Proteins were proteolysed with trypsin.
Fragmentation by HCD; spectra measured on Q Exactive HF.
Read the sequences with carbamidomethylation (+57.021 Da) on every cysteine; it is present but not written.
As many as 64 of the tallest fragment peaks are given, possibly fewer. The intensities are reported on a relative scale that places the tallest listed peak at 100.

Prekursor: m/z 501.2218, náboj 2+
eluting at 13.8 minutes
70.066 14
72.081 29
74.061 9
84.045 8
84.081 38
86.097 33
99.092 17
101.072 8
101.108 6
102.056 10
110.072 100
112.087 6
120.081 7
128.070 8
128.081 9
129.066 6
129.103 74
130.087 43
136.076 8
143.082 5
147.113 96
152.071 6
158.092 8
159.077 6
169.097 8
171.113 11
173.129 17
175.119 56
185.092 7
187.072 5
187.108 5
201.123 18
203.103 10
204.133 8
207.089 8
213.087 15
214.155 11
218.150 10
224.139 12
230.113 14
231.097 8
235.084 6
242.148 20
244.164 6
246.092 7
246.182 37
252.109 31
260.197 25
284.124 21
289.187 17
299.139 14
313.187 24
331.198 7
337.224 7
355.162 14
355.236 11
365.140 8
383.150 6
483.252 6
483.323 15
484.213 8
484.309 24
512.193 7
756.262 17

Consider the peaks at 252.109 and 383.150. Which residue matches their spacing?
The two peaks differ by 131.041; this matches methionine (M), residue mass 131.040.

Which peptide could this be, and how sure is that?
HNMEEDVK [confident, 99%]

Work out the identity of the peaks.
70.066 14 [?]
72.081 29 [imm V]
74.061 9 [?]
84.045 8 [imm E-H2O]
84.081 38 [imm K-NH3]
86.097 33 [?]
99.092 17 [?]
101.072 8 [?]
101.108 6 [imm K]
102.056 10 [imm E]
110.072 100 [imm H]
112.087 6 [?]
120.081 7 [?]
128.070 8 [?]
128.081 9 [?]
129.066 6 [?]
129.103 74 [y(1)-H2O]
130.087 43 [y(1)-NH3]
136.076 8 [?]
143.082 5 [?]
147.113 96 [y(1)]
152.071 6 [?]
158.092 8 [?]
159.077 6 [?]
169.097 8 [?]
171.113 11 [?]
173.129 17 [?]
175.119 56 [?]
185.092 7 [?]
187.072 5 [?]
187.108 5 [?]
201.123 18 [?]
203.103 10 [?]
204.133 8 [?]
207.089 8 [?]
213.087 15 [?]
214.155 11 [?]
218.150 10 [?]
224.139 12 [?]
230.113 14 [?]
231.097 8 [?]
235.084 6 [b(2)-NH3]
242.148 20 [?]
244.164 6 [?]
246.092 7 [?]
246.182 37 [y(2)]
252.109 31 [b(2)]
260.197 25 [?]
284.124 21 [?]
289.187 17 [?]
299.139 14 [?]
313.187 24 [?]
331.198 7 [?]
337.224 7 [?]
355.162 14 [?]
355.236 11 [?]
365.140 8 [b(3)-H2O]
383.150 6 [b(3)]
483.252 6 [?]
483.323 15 [?]
484.213 8 [?]
484.309 24 [?]
512.193 7 [b(4)]
756.262 17 [b(6)]